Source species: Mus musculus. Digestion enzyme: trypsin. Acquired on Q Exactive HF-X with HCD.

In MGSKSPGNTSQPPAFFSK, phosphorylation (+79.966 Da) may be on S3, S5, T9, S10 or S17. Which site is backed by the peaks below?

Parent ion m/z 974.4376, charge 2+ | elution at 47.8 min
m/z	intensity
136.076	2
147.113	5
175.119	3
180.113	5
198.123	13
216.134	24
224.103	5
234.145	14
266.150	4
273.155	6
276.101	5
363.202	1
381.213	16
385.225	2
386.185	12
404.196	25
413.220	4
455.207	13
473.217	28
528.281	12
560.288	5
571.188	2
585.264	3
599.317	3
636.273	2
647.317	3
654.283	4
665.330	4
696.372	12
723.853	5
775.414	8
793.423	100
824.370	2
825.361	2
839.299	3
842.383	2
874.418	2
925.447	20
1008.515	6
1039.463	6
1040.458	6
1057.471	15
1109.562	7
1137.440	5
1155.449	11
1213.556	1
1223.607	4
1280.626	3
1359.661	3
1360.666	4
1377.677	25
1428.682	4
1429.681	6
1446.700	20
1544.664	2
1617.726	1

There is a fit between b3 at 276.101, b4 at 404.196 and y14 at 1544.664 and S5, and none between b3 at 276.101, b4 at 404.196 and y14 at 1544.664 and S3. Agreement with y10 at 1109.562, y11 at 1223.607 and y13 at 1377.677 is found for S5 but not for T9. It is S5, and not S10, that fits y9 at 1008.515, y10 at 1109.562 and y13 at 1377.677. S5 is the modified position, so the peptide reads MGSKS[+79.9663]PGNTSQPPAFFSK.

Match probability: 99%
What each peak is:
147.113  y1
216.134  y2-H2O
234.145  y2
266.150  int. PPA
273.155  int. GSK
276.101  b3
363.202  y3-H2O
381.213  y3
386.185  b4-H2O
404.196  b4
413.220  int. PPAF
473.217  b5-H3PO4
528.281  y4
560.288  int. PPAFF
571.188  b5
585.264  int. PGNTSQ
599.317  y5
647.317  int. PPAFFS
696.372  y6
723.853  y14-H3PO4++
775.414  y7-H2O
793.423  y7
842.383  b9-H3PO4
925.447  precursor-H3PO4++
1008.515  y9
1057.471  b11-H3PO4
1109.562  y10
1137.440  b11-H2O
1155.449  b11
1223.607  y11
1280.626  y12
1359.661  y13-H2O
1360.666  y13-H2O M+1
1377.677  y13
1446.700  y14-H3PO4
1544.664  y14